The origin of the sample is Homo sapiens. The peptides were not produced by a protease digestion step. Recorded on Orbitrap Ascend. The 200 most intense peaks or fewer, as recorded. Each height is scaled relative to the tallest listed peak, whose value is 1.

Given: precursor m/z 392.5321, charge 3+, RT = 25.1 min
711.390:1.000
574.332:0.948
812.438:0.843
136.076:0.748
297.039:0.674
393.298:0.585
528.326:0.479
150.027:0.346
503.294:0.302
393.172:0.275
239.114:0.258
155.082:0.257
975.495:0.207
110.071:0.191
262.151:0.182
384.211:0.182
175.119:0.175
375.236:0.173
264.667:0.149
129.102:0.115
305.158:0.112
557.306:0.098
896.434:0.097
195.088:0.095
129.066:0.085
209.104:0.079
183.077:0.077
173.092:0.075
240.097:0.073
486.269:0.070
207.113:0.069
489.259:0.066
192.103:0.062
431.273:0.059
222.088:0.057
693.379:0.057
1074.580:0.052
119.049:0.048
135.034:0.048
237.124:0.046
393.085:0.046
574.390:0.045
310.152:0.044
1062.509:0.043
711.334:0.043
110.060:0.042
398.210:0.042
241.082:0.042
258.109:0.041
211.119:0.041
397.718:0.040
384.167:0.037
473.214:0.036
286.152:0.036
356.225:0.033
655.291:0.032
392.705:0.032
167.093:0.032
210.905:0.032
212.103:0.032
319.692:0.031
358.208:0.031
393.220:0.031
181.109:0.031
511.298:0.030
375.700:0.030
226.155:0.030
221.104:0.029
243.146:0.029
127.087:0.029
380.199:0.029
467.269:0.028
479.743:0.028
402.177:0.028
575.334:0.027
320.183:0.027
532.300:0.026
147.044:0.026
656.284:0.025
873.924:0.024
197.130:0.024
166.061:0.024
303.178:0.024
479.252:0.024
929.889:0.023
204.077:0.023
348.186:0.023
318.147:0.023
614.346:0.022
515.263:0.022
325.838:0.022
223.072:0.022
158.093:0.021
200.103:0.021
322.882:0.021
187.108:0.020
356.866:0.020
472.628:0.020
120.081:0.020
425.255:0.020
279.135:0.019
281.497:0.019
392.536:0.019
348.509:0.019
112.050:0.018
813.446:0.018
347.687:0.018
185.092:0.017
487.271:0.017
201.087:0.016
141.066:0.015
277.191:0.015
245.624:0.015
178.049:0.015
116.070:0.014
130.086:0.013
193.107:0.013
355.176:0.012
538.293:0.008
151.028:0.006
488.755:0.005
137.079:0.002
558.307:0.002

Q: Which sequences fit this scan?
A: EAYTHAQISR (99%)

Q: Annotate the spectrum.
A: 110.07 imm H, 136.08 imm Y, 137.08 imm Y iso1, 158.09 y1-NH3, 173.09 a2, 175.12 y1, 181.11 HA-CO internal, 183.08 b2-H2O, 200.10 AQ internal, 201.09 b2, 209.10 HA internal, 211.12 TH-CO internal, 221.10 TH-H2O internal, 239.11 TH internal, 243.15 y4-H2O^2, 262.15 y2, 310.15 THA internal, 325.84 y8^3, 347.69 y6-NH3^2, 358.21 y3-NH3, 375.24 y3, 384.17 YTH-H2O internal, 397.72 y7-H2O^2, 398.21 y7-NH3^2, 402.18 YTH internal, 473.21 AYTH internal, 479.25 y8-H2O^2, 479.74 y8-NH3^2, 486.27 y4-NH3, 487.27 y4-NH3 iso1, 503.29 y4, 515.26 y9-NH3^2, 557.31 y5-NH3, 558.31 y5-NH3 iso1, 574.33 y5, 575.33 y5 iso1, 655.29 b6-H2O, 693.38 y6-H2O, 711.39 y6, 812.44 y7, 813.45 y7 iso1, 896.43 b8-H2O, 975.50 y8